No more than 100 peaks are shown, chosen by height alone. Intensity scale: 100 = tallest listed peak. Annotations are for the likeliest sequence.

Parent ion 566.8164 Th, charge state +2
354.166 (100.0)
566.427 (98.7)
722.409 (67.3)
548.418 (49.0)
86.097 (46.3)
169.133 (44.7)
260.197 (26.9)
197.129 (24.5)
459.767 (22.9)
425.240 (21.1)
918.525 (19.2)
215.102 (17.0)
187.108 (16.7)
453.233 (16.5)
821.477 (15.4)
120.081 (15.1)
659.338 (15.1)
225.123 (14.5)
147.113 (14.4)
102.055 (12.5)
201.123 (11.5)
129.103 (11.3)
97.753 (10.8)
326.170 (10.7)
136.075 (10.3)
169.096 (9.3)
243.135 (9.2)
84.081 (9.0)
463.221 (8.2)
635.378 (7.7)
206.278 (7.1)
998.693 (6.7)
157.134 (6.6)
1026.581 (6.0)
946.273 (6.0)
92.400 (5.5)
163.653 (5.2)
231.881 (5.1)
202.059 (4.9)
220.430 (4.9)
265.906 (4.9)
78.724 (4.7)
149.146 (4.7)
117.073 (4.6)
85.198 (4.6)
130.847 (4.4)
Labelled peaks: y1 +K 147.113, y2 +I 260.197, y5 +LFD 635.378, y6 +S 722.409, y7 +V 821.477, y8 +P 918.525, y8²⁺ 459.767, b2 +VD 215.102, y1-H2O 129.103, a2 187.108, SLFD internal 463.221, PVSLFD internal 659.338, immonium K-NH3 84.081, immonium L/I 86.097, immonium F 120.081
Proposed sequence: VDPVSLFDIK [99%]
Molecular formula: C53H85N11O16; Error: +0.6 ppm; Bonds covered: 6 of 9; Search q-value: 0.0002; Source protein: Xaa-Pro dipeptidyl-peptidase C-terminal domain-containing protein (SAMN05444388_10272, A0A1M5IG32); Measured neutral mass: 1131.618 Da; Residues the ladder does not order: V1-D2, L6-D8

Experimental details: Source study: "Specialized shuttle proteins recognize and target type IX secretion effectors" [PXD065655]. Taxon: Flavobacterium johnsoniae. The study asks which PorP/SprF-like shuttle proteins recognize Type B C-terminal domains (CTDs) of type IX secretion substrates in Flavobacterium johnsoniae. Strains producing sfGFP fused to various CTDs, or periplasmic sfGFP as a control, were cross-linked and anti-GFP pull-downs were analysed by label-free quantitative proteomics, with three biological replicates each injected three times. Recorded for this sample: strain: CJ1827 (streptomycin-resistant derivative of ATCC 17061); material: cell lysate; medium: Casitone Yeast Extract (CYE); extract: anti-GFP co-immunoprecipitation after DSSO cross-linking. The peptides come from proteins digested with trypsin. Instrument for these spectra: Q Exactive Plus. Charge deconvolution was applied to those fragments whose charge was readable.